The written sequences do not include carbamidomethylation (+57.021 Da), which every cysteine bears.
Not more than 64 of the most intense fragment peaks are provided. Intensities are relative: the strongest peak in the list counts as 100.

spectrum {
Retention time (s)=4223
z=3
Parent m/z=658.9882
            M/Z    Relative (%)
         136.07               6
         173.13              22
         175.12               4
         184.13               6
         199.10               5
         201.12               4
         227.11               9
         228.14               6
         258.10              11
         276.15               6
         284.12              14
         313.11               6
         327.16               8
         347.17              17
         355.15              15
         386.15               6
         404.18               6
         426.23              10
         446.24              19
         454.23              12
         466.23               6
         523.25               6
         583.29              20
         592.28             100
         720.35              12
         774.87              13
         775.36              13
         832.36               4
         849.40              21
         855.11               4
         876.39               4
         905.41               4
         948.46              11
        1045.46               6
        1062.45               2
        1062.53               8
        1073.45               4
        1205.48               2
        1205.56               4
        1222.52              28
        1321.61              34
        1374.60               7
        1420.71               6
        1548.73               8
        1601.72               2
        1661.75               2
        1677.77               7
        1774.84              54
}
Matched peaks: 173.13 (a2), 175.12 (y1), 201.12 (b2), 347.17 (y3), 446.24 (y4), 454.23 (int. PEGAV), 466.23 (b5-H2O), 523.25 (y9-NH3 2+), 583.29 (y5), 592.28 (y16 3+), 720.35 (y6), 774.87 (y14 2+), 832.36 (y7-NH3), 849.40 (y7), 948.46 (y8), 1062.53 (y9), 1222.52 (y10), 1321.61 (y11), 1548.73 (y14), 1677.77 (y15), 1774.84 (y16)
Proposed peptide: SIPEGAVVCNVEHHVGDR
Confidence in the match: 99%
Monoisotopic mass: 1973.9378 Da; Share of listed intensity explained: 70%; Backbone bonds with an ion: 13 of 17; Protein match: Large ribosomal subunit protein uL2z (RPL8A, P46286); Position in protein: 106-123; Organism: Arabidopsis thaliana; Neutral mass: 1973.943 Da; Order not shown by the fragments: S1-I2, G5-V7, G16-D17

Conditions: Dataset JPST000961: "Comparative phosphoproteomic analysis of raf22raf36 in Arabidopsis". In terms of species, the sample is from Arabidopsis thaliana. Protease used: trypsin. Measurements were performed with TripleTOF 5600 as the instrument.